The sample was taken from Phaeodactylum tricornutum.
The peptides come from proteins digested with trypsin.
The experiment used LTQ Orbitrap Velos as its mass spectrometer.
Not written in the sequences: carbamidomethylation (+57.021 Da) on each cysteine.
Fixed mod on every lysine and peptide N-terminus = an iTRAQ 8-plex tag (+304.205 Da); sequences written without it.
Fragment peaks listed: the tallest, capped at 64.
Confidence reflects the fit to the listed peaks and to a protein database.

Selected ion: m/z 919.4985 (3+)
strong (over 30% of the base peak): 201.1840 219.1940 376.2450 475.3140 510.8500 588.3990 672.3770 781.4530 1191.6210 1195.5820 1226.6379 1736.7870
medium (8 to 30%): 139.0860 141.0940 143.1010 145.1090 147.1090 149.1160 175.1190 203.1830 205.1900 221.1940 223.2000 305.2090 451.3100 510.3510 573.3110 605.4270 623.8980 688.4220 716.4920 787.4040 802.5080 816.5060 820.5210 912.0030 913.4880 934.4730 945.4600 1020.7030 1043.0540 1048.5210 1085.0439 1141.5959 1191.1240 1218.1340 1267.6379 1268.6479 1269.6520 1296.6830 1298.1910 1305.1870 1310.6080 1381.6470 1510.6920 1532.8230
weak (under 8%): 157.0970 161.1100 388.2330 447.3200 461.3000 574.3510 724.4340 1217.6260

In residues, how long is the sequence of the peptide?
It has 20 residues.

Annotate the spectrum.
175.1190: y1 +R, 388.2330: y4 +GGV, 573.3110: y6 +GQ, 672.3770: y7 +V, 787.4040: y8 +D, 934.4730: y9 +F, 1048.5210: y10 +N, 1195.5820: y11 +F, 1310.6080: y12 +D, 1381.6470: y13 +A, 1510.6920: y14 +E, 1736.7870: y16 +PE, 1085.0439: y17(2+) +K, 1141.5959: y18(2+) +I, 1191.1240: y19(2+) +V, 376.2450: b1 +A, 475.3140: b2 +V, 588.3990: b3 +I, 1020.7030: b4 +K, 510.8500: b4(2+), 623.8980: b6(2+) +PE, 688.4220: b7(2+) +E, 781.4530: b9(2+) +AD, 912.0030: b11(2+) +FN, 1043.0540: b13(2+) +FD, 447.3200: a2, 913.4880: p-H2O(3+), 157.0970: internal-VG, 1191.6210: y19(2+)+i

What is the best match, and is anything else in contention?
1. AVIKPEEADFNFDVGQGGVR	0.99

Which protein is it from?
Uncharacterized protein (PTTT1_LOCUS46591, A0A8J9X959), residues 38 to 57.